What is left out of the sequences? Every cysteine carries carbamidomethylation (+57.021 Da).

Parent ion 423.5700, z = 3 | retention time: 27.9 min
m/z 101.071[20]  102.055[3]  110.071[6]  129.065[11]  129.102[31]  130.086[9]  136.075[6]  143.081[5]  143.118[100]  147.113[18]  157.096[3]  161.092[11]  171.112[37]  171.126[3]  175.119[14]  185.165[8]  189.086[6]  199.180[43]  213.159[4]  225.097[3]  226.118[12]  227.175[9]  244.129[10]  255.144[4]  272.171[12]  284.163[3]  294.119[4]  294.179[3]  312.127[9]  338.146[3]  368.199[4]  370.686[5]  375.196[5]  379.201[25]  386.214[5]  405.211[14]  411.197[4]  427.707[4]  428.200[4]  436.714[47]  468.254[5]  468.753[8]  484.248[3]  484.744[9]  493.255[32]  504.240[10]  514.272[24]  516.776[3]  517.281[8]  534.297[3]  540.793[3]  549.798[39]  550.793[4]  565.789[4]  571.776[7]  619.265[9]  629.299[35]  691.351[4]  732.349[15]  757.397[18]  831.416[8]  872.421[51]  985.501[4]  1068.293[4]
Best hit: AVLIDKDQNPR
Match confidence: confident, 99%
Modified residues: none
Precursor error: -0.2 ppm
Observed mass: 1267.688 Da
Explained peaks: imm Q 101.071 | a2+ 143.118 | b2+ 171.112 | y1+ 175.119 | internal-VL-CO 185.165 | internal-LI-CO 199.180 | internal-VL 213.159 | internal-LI 227.175 | internal-DK 244.129 | y2-NH3+ 255.144 | y2+ 272.171 | y6-NH3++ 370.686 | y6++ 379.201 | y3+ 386.214 | y7-H2O++ 427.707 | y7-NH3++ 428.200 | y7++ 436.714 | y8-H2O++ 484.248 | y8-NH3++ 484.744 | y8++ 493.255 | y4+ 514.272 | y9-H2O++ 540.793 | y9++ 549.798 | y5+ 629.299 | y6+ 757.397 | y7+ 872.421 | y8+ 985.501
Probably mixed in: GASSHVLDEAER (3+), giving b2+ 129.065 | y3+ 375.196 | y4+ 504.240 | y5+ 619.265 | y6+ 732.349 | y7+ 831.416

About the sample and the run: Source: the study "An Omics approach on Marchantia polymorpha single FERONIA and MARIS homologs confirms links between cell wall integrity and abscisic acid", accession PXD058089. The sample was obtained from Marchantia polymorpha. The sample: run type: fraction series; material: thallus with rhizoids; pooled conditions: Tak-1, Tak-2, Mpfer-1, Mpmri-1; extract: strong cation exchange fractionation; fraction: SCX fraction 7. Digestion protease: trypsin. Precursors were fragmented using HCD; instrument: Q Exactive Plus.